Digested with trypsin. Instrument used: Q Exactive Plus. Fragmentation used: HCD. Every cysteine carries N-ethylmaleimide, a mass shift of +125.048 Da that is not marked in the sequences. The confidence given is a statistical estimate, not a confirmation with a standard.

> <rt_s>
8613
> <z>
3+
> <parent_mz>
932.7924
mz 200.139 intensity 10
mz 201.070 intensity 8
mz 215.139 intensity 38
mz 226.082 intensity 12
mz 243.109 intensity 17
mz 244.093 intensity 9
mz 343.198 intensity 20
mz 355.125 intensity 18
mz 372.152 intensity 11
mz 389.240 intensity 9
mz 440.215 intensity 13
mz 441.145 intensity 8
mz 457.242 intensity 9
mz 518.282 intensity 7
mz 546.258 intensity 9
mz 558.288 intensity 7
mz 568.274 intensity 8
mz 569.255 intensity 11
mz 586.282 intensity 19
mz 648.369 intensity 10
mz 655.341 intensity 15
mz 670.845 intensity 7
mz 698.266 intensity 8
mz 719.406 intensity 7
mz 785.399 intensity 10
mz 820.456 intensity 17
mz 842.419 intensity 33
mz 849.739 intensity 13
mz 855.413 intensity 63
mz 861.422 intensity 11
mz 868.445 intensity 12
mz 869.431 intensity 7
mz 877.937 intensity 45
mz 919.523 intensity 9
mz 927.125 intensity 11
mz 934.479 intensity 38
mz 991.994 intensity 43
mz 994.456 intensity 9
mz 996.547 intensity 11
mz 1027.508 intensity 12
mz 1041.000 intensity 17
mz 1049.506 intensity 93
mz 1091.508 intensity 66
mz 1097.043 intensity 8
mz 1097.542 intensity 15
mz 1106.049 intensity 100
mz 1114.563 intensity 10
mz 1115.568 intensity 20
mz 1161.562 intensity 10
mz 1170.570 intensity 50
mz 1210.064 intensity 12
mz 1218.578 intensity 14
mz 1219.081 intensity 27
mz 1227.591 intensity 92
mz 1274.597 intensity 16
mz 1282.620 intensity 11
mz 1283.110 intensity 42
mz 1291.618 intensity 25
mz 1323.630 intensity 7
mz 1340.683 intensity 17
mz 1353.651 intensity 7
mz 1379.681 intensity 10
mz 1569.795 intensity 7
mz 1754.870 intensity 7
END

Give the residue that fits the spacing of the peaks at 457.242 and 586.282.
Gap: 129.040 | Match: glutamate (E) | Residue mass: 129.043

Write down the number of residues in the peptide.
25 amino acid residues.

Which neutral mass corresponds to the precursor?
A neutral mass of 2795.355 Da follows from (m/z − 1.00728) × 3.

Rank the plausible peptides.
TLQNELDDLANTQGTADKNVHELEK - almost certain

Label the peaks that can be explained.
215.139 [b2], 226.082 [internal NE-H2O], 243.109 [internal QN], 244.093 [internal NE], 343.198 [b3], 372.152 [internal QNE], 389.240 [y3], 440.215 [b4-NH3], 457.242 [b4], 518.282 [y4], 558.288 [a5], 568.274 [b5-H2O], 569.255 [b5-NH3], 586.282 [b5], 655.341 [y5], 670.845 [y12(2+)], 785.399 [y14(2+)], 842.419 [y15(2+)], 861.422 [y23(3+)], 868.445 [y7], 869.431 [y16-NH3(2+)], 877.937 [y16(2+)], 927.125 [precursor-NH3(3+)], 934.479 [y17(2+)], 991.994 [y18(2+)], 996.547 [y8], 1041.000 [y19-NH3(2+)], 1049.506 [y19(2+)], 1097.043 [y20-H2O(2+)], 1097.542 [y20-NH3(2+)], 1106.049 [y20(2+)], 1161.562 [y21-H2O(2+)], 1170.570 [y21(2+)], 1218.578 [y22-H2O(2+)], 1219.081 [y22-NH3(2+)], 1227.591 [b11], 1282.620 [y23-H2O(2+)], 1283.110 [y23-NH3(2+)], 1291.618 [y23(2+)], 1340.683 [y12], 1569.795 [y14], 1754.870 [y16]